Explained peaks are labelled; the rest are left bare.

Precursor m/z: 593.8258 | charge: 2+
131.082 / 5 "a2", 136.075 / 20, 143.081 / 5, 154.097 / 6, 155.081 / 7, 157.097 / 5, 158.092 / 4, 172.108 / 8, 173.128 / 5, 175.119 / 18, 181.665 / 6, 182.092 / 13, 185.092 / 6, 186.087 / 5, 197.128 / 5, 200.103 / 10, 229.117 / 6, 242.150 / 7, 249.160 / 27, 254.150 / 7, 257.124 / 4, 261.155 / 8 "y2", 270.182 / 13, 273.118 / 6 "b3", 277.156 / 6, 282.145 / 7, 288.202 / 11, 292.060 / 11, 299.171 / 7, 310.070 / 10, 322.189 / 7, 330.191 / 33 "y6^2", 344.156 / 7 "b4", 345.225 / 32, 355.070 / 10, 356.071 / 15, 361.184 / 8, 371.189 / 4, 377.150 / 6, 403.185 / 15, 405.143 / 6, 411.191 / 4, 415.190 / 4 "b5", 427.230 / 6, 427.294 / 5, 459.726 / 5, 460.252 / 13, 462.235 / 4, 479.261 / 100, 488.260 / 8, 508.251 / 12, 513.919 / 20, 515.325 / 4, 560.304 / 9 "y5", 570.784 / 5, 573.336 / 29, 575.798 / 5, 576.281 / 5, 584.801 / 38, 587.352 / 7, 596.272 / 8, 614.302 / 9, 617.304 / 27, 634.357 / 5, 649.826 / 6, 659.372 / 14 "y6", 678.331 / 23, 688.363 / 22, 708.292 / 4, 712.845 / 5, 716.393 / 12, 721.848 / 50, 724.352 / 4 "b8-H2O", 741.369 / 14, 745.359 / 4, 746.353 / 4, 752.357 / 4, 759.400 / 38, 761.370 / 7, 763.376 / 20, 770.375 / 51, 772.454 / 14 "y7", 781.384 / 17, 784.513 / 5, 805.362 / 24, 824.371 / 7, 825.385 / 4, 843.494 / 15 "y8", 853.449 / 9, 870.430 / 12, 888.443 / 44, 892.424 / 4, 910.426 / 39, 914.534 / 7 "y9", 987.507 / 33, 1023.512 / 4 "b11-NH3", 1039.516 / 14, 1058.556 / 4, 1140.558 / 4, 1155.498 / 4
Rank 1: SANAAIVDAINK (very likely)
Mods: none
Chemical formula: C50H87N15O18
Error: +1.4 ppm
Matched intensity: 10%
Cleavages seen: 6 of 11
Precursor neutral mass: 1185.637 Da
Likely co-fragmented peptide: AAVPSGASTGEHEAVELR (3+, m/z 594.30): b2 143.081, y1 175.119, b3 242.150, y2 288.202, y5 587.352, y6 716.393, y7 853.449, y9 1039.516, y10 1140.558

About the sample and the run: The sample analysed here came from Mycobacterium tuberculosis H37Rv. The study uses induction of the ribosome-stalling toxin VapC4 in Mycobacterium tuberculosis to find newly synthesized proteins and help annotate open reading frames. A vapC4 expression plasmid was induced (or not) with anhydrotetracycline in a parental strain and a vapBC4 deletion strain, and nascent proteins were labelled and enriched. Protein cleavage by trypsin. The instrument was Orbitrap Eclipse.